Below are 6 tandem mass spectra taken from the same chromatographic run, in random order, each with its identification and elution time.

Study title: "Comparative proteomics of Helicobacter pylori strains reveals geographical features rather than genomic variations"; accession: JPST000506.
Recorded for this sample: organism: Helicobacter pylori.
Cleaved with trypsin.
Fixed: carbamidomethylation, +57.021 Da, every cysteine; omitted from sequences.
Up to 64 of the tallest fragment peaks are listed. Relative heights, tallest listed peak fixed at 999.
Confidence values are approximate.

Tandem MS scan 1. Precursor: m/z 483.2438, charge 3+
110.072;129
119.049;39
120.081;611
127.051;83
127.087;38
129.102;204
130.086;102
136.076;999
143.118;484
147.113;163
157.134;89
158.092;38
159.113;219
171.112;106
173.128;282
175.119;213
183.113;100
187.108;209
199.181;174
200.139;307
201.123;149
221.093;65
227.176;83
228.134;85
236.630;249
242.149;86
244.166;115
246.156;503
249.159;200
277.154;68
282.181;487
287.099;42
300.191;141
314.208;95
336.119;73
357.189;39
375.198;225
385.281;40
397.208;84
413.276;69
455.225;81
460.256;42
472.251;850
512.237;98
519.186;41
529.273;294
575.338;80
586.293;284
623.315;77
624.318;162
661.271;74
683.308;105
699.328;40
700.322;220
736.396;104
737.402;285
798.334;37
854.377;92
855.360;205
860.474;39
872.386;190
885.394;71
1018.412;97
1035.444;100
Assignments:
175.119	y1+
246.156	y2+
375.198	y3+
472.251	y4+
236.630	y4++
529.273	y5+
586.293	y6+
872.386	y9+
1035.444	y10+
187.108	b2+
300.191	b3+
413.276	b4+
158.092	y1-NH3+
357.189	y3-H2O+
455.225	y4-NH3+
683.308	y7-NH3+
798.334	y8-NH3+
854.377	y9-H2O+
855.360	y9-NH3+
282.181	b3-H2O+
159.113	a2+
385.281	a4+
173.128	int SL-CO
183.113	int SL-H2O
199.181	int LL-CO
201.123	int SL
221.093	int YG
227.176	int LL
249.159	int LY-CO
277.154	int LY
287.099	int GDN
314.208	int SLL
336.119	int YGD
136.076	imm. Y
Hits:
1) VSLLYGDNGGPEAR (confidence 99%)
Likely co-fragmented peptide: GLAAFTNASTNSYK, charge 3, m/z 482.24; its peaks: y1+ 147.113, b2+ 171.112, b3+ 242.149, y3+ 397.208, b5+ 460.256, y6+ 699.328
Recorded at 98.2 min

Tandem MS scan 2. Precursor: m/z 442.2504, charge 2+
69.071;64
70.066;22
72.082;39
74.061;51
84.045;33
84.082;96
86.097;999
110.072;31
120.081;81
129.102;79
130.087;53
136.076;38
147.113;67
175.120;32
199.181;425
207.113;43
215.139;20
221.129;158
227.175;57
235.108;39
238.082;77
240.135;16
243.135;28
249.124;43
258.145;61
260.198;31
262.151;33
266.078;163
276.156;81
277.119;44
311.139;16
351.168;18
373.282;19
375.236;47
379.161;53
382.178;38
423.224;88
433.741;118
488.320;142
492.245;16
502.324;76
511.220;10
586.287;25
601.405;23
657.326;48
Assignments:
147.113	y1+
276.156	y2+
423.224	y3+
586.287	y4+
657.326	y5+
227.175	b2+
129.102	y1-H2O+
130.087	y1-NH3+
258.145	y2-H2O+
199.181	a2+
433.741	precursor-NH3++
207.113	int AY-CO
235.108	int AY
249.124	int FE-CO
277.119	int FE
311.139	int YF
382.178	int AYF
511.220	int AYFE
84.045	imm. E-H2O
84.082	imm. K-NH3
86.097	imm. L/I
120.081	imm. F
136.076	imm. Y
Hits:
1) IIAYFEK (confidence 99%)
Recorded at 91.7 min

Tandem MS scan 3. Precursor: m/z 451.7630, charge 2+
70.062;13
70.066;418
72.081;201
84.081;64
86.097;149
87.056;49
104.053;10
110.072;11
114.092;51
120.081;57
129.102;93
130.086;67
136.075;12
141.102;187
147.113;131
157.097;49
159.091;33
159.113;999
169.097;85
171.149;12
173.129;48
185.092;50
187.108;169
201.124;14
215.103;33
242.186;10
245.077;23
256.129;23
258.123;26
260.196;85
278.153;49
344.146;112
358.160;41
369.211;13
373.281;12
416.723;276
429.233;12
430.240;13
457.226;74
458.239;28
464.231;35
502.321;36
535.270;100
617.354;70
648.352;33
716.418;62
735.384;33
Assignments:
147.113	y1+
260.196	y2+
373.281	y3+
502.321	y4+
617.354	y5+
716.418	y6+
187.108	b2+
129.102	y1-H2O+
130.086	y1-NH3+
242.186	y2-H2O+
169.097	b2-H2O+
159.113	a2+
215.103	int VD
245.077	int DE
344.146	int VDE
358.160	int DEI
457.226	int VDEI
72.081	imm. V
84.081	imm. K-NH3
86.097	imm. L/I
Hits:
1) SVVDEIIK (confidence 99%)
Likely co-fragmented peptide: APSIAWMK, charge 2, m/z 452.24; its peaks: b3+ 256.129, y2+ 278.153, b4+ 369.211, y3+ 464.231, y4+ 535.270, y5+ 648.352, y6+ 735.384
Recorded at 119.8 min

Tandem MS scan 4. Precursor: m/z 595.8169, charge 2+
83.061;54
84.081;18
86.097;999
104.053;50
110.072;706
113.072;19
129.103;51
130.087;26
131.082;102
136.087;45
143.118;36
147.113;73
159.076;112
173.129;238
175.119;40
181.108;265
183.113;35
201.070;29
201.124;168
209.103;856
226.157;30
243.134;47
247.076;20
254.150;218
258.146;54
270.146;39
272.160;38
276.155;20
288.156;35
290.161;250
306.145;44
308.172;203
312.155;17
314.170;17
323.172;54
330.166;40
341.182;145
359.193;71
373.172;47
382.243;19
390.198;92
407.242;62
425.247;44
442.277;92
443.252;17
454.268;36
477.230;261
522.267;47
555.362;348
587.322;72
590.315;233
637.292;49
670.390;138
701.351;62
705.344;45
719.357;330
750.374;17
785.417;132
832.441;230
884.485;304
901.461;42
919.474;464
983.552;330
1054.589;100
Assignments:
147.113	y1+
276.155	y2+
390.198	y3+
477.230	y4+
590.315	y5+
719.357	y6+
832.441	y7+
919.474	y8+
159.076	b2+
272.160	b3+
359.193	b4+
129.103	y1-H2O+
130.087	y1-NH3+
258.146	y2-H2O+
373.172	y3-NH3+
701.351	y6-H2O+
901.461	y8-H2O+
254.150	b3-H2O+
341.182	b4-H2O+
454.268	b5-H2O+
131.082	a2+
173.129	int SI-CO
183.113	int SI-H2O
201.124	int SI
243.134	int LE
270.146	int SIS-H2O
288.156	int SIS
312.155	int SLE-H2O
330.166	int SLE
443.252	int ISLE
84.081	imm. K-NH3
86.097	imm. L/I
Hits:
1) ASISLELSNEK (confidence 99%)
Recorded at 92.7 min

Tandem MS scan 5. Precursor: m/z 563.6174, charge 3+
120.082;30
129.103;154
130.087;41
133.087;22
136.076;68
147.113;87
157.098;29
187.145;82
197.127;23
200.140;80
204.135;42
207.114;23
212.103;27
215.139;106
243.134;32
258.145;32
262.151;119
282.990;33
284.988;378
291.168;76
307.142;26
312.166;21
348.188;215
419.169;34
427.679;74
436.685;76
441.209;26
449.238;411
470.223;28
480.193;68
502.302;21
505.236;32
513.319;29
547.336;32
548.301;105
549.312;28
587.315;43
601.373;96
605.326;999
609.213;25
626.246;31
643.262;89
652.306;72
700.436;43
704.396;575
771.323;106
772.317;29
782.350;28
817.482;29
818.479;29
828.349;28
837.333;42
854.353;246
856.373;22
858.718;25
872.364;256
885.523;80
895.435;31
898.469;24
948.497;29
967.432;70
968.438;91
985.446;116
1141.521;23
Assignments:
147.113	y1+
204.135	y2+
291.168	y3+
348.188	y4+
449.238	y5+
548.301	y6+
605.326	y7+
704.396	y8+
817.482	y9+
480.193	b4+
643.262	b5+
771.323	b6+
872.364	b7+
436.685	b7++
985.446	b8+
1141.521	b10+
129.103	y1-H2O+
130.087	y1-NH3+
587.315	y7-H2O+
854.353	b7-H2O+
427.679	b7-H2O++
967.432	b8-H2O+
968.438	b8-NH3+
157.098	int VG
187.145	int TL-CO
197.127	int TL-H2O
215.139	int TL
258.145	int GVT
136.076	imm. Y
818.479	y9+ M+1
Hits:
1) NNNHYQTLVGVTGSGK (confidence 99%)
Recorded at 44.1 min

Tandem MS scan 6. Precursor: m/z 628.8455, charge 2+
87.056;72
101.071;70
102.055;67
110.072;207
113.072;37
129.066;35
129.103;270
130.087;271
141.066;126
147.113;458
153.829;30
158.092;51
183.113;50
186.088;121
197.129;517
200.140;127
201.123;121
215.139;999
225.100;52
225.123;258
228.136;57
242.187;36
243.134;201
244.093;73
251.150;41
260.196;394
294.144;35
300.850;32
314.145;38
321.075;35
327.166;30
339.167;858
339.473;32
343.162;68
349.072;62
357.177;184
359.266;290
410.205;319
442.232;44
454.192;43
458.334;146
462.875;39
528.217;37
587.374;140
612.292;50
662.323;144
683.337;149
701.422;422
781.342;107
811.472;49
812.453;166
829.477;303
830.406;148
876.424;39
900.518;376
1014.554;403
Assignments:
147.113	y1+
260.196	y2+
359.266	y3+
458.334	y4+
587.374	y5+
701.422	y6+
829.477	y7+
900.518	y8+
1014.554	y9+
243.134	b2+
357.177	b3+
129.103	y1-H2O+
130.087	y1-NH3+
242.187	y2-H2O+
811.472	y7-H2O+
812.453	y7-NH3+
225.123	b2-H2O+
339.167	b3-H2O+
410.205	b4-H2O+
781.342	b7-H2O+
102.055	a1+
215.139	a2+
158.092	int NA-CO
186.088	int NA
200.140	int LN-CO
228.136	int LN
244.093	int NE
314.145	int NAQ
343.162	int NEV
442.232	int NEVV
87.056	imm. N
101.071	imm. Q
Hits:
1) ELNAQNEVVLK (confidence 99%)
Recorded at 64.0 min